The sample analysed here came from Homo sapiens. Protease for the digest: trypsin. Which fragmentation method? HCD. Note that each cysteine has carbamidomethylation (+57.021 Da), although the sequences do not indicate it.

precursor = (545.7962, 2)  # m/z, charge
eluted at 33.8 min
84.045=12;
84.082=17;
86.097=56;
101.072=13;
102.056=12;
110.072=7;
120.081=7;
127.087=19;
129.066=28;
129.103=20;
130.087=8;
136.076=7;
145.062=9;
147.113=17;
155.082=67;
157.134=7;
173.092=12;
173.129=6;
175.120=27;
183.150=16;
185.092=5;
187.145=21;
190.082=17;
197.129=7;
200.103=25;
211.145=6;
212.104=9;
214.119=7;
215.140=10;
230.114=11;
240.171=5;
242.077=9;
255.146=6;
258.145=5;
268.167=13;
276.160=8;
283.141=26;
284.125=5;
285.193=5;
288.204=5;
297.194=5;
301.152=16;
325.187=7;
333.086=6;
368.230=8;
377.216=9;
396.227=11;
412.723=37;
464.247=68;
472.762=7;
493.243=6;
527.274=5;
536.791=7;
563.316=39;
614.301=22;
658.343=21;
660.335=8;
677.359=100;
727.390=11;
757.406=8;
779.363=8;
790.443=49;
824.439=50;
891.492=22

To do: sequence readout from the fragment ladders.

Charge 2+ and m/z 545.7962 put the neutral mass of the precursor at 1089.578 Da.

y ladder from the C-terminus, baseline water + proton = 19.018:
y1 175.120: +156.102 = R
y3 377.216: +202.096 = a gap that could be A + M, or T + T
y4 464.247: +87.031 = S
y5 563.316: +99.069 = V
y6 677.359: +114.043 = N
y7 790.443: +113.084 = L/I
y8 891.492: +101.049 = T
The whole peptide (MH+) lies 199.09 above the last y ion, matching a gap that could be A + Q

Beginning at a proton (1.007), read the b ions from the N-terminus:
b? 129.066: +128.059 = a gap that could be Q, or A + G
b? 200.103: +71.037 = A
b? 301.152: +101.049 = T

Partial sequence: <128.059>ATLNVS<202.096>R. I and L are not distinguished.

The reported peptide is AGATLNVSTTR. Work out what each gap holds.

Gap 128.059 -> AG (128.059)
Gap 202.096 -> TT (202.095)
Whole peptide: calculated 1089.578 Da, measured 1089.578.

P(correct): 0.99
Matched peaks: 86.097 is Imm-L/I, 101.072 is a2, 129.066 is b2, 173.092 is AT internal, 175.120 is y1, 187.145 is TL-CO internal, 197.129 is TL-H2O internal, 200.103 is b3, 212.104 is GAT-H2O internal, 214.119 is NV internal, 215.140 is TL internal, 230.114 is GAT internal, 283.141 is b4-H2O, 301.152 is b4, 377.216 is y3, 396.227 is b5-H2O, 464.247 is y4, 472.762 is y9-H2O++, 536.791 is p-H2O++, 563.316 is y5, 660.335 is y6-NH3, 677.359 is y6, 790.443 is y7, 891.492 is y8
Probably mixed in: GPLPLSSQHR (2+), giving 155.082 is b2, 268.167 is b3, 527.274 is y4, 614.301 is y5, 727.390 is y6, 824.439 is y7